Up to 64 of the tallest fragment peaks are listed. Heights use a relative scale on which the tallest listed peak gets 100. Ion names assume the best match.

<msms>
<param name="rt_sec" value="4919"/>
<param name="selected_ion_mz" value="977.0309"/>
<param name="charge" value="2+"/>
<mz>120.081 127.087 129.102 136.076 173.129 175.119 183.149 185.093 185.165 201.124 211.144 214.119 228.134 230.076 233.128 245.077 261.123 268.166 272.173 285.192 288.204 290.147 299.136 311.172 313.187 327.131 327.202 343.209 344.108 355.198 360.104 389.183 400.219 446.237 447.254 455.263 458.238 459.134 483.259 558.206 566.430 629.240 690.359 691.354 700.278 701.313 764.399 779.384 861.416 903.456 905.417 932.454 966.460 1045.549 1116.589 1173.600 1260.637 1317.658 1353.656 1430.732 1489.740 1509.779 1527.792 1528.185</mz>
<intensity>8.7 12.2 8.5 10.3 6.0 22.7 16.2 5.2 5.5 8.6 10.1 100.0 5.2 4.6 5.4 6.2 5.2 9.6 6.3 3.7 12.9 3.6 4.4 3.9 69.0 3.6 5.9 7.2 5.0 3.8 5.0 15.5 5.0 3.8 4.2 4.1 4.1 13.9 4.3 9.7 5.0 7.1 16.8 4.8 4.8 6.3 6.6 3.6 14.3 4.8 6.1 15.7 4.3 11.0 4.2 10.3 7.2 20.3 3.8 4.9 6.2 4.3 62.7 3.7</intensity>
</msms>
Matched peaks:
| m/z | ion |
|---|---|
| 175.12 | y1 |
| 290.15 | y2 |
| 446.24 | y4 |
| 690.36 | y6 |
| 861.42 | y8 |
| 932.45 | y9 |
| 1045.55 | y10 |
| 1116.59 | y11 |
| 1173.60 | y12 |
| 1260.64 | y13 |
| 1317.66 | y14 |
| 1430.73 | y15 |
| 1527.79 | y16 |
| 764.40 | y16++ |
| 214.12 | b2 |
| 313.19 | b3 |
| 1509.78 | y16-H2O |
| 285.19 | a3 |
| 183.15 | int. LP-CO |
| 211.14 | int. LP |
| 268.17 | int. PLG |
| 327.20 | int. NVL |
| 355.20 | int. PLGS |
| 483.26 | int. PLGSGA |
| 120.08 | immonium F |
Possible identities: {"VNVLPLGSGALAGNPFGVDR": "99%"}
Modified residues: none
Mass error: -0.4 ppm
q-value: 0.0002
Protein: Argininosuccinate lyase (PTSG_07441, F2UIQ7)
Protein positions: 74-93
Species: Salpingoeca rosetta
Residues the ladder does not order: V1-N2, G13-N14, P15-F16, G17-V18

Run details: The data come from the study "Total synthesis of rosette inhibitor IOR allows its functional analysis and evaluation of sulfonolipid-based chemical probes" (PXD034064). Proteins were subjected to digestion with trypsin.